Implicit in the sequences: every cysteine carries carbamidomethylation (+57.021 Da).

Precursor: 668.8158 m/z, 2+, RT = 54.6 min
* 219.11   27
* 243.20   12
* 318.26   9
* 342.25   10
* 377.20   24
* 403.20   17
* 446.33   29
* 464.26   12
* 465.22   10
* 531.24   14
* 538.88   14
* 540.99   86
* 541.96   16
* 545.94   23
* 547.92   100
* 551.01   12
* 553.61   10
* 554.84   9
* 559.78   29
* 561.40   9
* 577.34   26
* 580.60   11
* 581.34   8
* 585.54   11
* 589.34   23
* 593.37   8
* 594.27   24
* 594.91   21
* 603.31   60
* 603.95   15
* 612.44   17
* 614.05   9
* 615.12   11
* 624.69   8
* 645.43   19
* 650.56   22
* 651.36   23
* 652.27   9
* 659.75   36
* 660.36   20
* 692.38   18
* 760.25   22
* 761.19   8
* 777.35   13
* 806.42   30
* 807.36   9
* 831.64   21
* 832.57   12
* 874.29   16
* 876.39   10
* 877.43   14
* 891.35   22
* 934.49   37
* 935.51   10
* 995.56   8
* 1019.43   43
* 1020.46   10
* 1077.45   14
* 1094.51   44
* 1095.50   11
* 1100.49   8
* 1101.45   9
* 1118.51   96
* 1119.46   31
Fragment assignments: {"y2": 219.11, "y3": 318.26, "y4": 446.33, "y5": 577.34, "y6": 692.38, "y7": 806.42, "y8": 877.43, "y9": 934.49, "y10": 1094.51, "y10^2": 547.92, "y11^2": 612.44, "b2": 243.20, "b3": 403.20, "b5": 531.24, "b6": 645.43, "b7": 760.25, "b8": 891.35, "b9": 1019.43, "b10": 1118.51, "y10-17": 1077.45, "b8-17": 874.29, "b10-18": 1100.49, "b10-17": 1101.45, "b11^2 or y11-18^2": 603.31, "prec-18^2": 659.75, "b7 iso1": 761.19, "y7 iso1": 807.36, "y9 iso1": 935.51, "b9 iso1": 1020.46, "y10 iso1": 1095.50, "b10 iso1": 1119.46}
First choice: LECGANDMKVSL
Probability: 99%
Chemical formula: C54H93N15O20S2
Calculated monoisotopic mass: 1335.6163 Da
Precursor mass error: +0.6 ppm
Backbone bonds with an ion: 10 of 11
Source protein: Uromodulin (UMOD, P07911)
Neutral mass: 1335.617 Da

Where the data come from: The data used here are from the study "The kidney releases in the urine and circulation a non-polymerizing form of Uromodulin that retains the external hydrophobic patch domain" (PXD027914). The sample was obtained from Homo sapiens. The sample: method: Orbitrap Fusion Lumos, chymotrypsin digest, CID. Digestion of the proteins employed chymotrypsin. Fragmented by CID. The fragment scans are low resolution (about ±0.5 m/z).